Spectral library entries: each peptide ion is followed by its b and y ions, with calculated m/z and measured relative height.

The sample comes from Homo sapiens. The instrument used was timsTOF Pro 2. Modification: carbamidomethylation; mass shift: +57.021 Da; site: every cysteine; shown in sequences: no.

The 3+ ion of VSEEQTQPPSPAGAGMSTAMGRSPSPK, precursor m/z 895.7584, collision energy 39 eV
942.459=100% (y_20++),
728.405=40% (y_7),
445.193=38% (b_4),
893.932=38% (y_19++),
1031.530=38% (y_10),
845.406=34% (y_18++),
674.299=32% (b_6),
1006.488=30% (y_21++),
653.816=27% (y_13++),
316.150=27% (b_3),
573.251=27% (b_5),
1178.039=25% (b_24++),
899.411=18% (b_8),
1057.012=18% (y_22++),
802.358=18% (b_7)

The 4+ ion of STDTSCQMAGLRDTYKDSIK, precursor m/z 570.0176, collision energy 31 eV
648.351=100% (y_11++),
295.679=58% (y_5++),
590.351=57% (y_5),
485.248=54% (y_8++),
347.229=46% (y_3),
936.951=46% (y_16++),
813.419=42% (y_14++),
683.870=39% (y_12++),
749.390=37% (y_13++),
893.435=36% (y_15++),
652.224=31% (b_6),
753.414=27% (y_6),
854.462=27% (y_7),
304.114=9% (b_3),
969.489=4% (y_8)

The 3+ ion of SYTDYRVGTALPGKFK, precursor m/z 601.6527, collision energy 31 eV
726.404=100% (y_13++),
776.928=82% (y_14++),
576.350=62% (y_5),
557.762=42% (b_10++),
294.181=36% (y_2),
251.103=34% (b_2),
288.679=31% (y_5++),
691.341=31% (b_13++),
858.459=31% (y_15++),
668.890=31% (y_12++),
918.541=25% (y_9),
689.434=23% (y_6),
467.177=22% (b_4),
1114.516=19% (b_10),
422.276=16% (y_3),
1227.600=12% (b_11),
479.298=10% (y_4),
861.519=10% (y_8),
942.432=6% (b_8)

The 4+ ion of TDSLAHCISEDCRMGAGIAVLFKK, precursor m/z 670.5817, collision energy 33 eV
535.360=100% (y_4),
275.208=77% (y_2),
268.184=65% (y_4++),
634.429=59% (y_5),
987.927=56% (b_18++),
422.276=53% (y_3),
931.385=51% (b_17++),
725.905=45% (y_13++),
705.466=41% (y_6),
847.939=41% (y_15++),
783.418=39% (y_14++),
947.997=39% (y_17++),
891.456=38% (y_16++),
902.874=36% (b_16++),
1023.445=31% (b_19++),
1028.013=30% (y_18++),
1229.510=29% (b_11),
625.294=26% (b_6),
785.325=26% (b_7),
493.224=25% (b_9++),
875.571=25% (y_8),
985.441=25% (b_9),
645.889=25% (y_12++),
1072.980=18% (b_20++),
898.409=13% (b_8),
1129.522=9% (b_21++),
1096.542=4% (y_19++)

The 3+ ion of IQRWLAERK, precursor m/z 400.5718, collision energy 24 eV
401.732=100% (y_6++),
503.294=79% (y_4),
543.812=63% (y_8++),
303.214=60% (y_2),
802.457=42% (y_6),
432.257=36% (y_3),
584.330=33% (b_4),
616.378=25% (y_5),
479.783=12% (y_7++)

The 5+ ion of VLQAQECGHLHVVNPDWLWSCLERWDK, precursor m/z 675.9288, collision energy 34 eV
637.309=100% (b_11++),
696.840=88% (y_10++),
886.409=88% (b_8),
952.941=84% (y_14++),
1052.010=83% (y_16++),
547.258=80% (y_8++),
213.160=78% (b_2),
1177.081=77% (y_18++),
789.880=75% (y_11++),
512.237=73% (b_9++),
793.399=67% (b_14++),
640.298=62% (y_9++),
899.439=59% (b_16++),
733.363=56% (y_5),
846.447=54% (y_6),
1006.477=54% (y_7),
604.320=53% (y_4),
1386.655=50% (b_23++),
1279.589=44% (y_9),
341.218=40% (b_3),
1136.552=31% (b_10),
1093.510=16% (y_8),
686.843=7% (b_12++)